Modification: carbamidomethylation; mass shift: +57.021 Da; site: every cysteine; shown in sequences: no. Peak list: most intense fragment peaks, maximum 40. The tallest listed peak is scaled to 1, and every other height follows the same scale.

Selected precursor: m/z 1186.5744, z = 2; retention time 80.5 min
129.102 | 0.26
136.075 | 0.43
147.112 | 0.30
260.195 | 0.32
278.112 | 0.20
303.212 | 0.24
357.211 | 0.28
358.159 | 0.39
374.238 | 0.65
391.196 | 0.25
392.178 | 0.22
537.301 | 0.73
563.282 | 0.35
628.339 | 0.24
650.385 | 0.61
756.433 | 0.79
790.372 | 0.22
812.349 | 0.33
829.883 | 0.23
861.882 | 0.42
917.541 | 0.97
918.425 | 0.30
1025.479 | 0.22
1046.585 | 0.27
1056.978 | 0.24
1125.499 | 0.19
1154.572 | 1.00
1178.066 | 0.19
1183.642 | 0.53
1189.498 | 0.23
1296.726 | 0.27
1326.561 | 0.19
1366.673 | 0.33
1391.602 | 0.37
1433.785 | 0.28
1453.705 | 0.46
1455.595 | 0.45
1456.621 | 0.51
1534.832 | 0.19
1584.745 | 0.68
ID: IEDMAM[+15.9949]MTHLHEPAVLYNLK
Est. probability: 40%
Alternative assignments: IEDMAMM[+15.9949]THLHEPAVLYNLK (prob. 30%); IEDM[+15.9949]AMMTHLHEPAVLYNLK (prob. 25%)
Assignments, assuming the first: 129.102: y1-H2O, 136.075: imm Y, 147.112: y1, 260.195: y2, 278.112: YN internal, 357.211: y3-NH3, 358.159: b3, 374.238: y3, 391.196: LYN internal, 537.301: y4, 650.385: y5, 812.349: b14²⁺, 861.882: b15²⁺, 917.541: y8, 918.425: b16²⁺, 1046.585: y9, 1056.978: b18²⁺, 1125.499: b10-CH4SO, 1154.572: parent-CH4SO²⁺, 1178.066: parent-NH3²⁺, 1183.642: y10, 1189.498: b10, 1296.726: y11, 1326.561: b11, 1391.602: b12-CH4SO, 1433.785: y12, 1455.595: b12, 1534.832: y13

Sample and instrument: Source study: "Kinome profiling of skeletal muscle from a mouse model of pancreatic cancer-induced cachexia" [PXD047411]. The sample comes from Mus musculus. Conditions of this sample: strain: C57BL/6J; material: quadriceps muscle; extract: multiplexed kinase inhibitor bead enrichment. The proteins had been digested by trypsin. Setup: Q Exactive HF, HCD.